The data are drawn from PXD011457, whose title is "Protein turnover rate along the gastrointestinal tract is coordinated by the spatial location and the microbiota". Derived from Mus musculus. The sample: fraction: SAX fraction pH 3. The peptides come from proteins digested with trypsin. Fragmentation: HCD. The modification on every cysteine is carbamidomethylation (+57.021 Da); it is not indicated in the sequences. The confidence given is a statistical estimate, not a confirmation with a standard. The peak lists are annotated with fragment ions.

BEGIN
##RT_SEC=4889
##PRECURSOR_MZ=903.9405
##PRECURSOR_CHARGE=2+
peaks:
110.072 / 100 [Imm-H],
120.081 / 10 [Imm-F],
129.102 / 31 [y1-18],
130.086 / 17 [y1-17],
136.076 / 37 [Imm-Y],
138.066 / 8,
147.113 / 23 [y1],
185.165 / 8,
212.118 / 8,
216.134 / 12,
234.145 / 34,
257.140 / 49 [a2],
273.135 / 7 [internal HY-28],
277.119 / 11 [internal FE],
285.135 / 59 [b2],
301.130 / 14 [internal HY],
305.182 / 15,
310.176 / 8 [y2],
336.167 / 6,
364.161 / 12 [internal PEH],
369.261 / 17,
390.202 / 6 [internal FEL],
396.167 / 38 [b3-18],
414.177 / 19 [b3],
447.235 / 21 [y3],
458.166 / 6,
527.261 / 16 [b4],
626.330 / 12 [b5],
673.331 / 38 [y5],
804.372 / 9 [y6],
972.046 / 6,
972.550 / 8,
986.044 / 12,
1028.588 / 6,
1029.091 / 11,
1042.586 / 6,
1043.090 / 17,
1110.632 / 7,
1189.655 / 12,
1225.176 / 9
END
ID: HFELVFMVMPEHYK (99%)
Chemical formula: C86H123N19O20S2
Calculated mass: 1805.8633 Da
Precursor error: +1.7 ppm
Matched intensity: 72%
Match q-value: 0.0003
Measured neutral mass: 1805.866 Da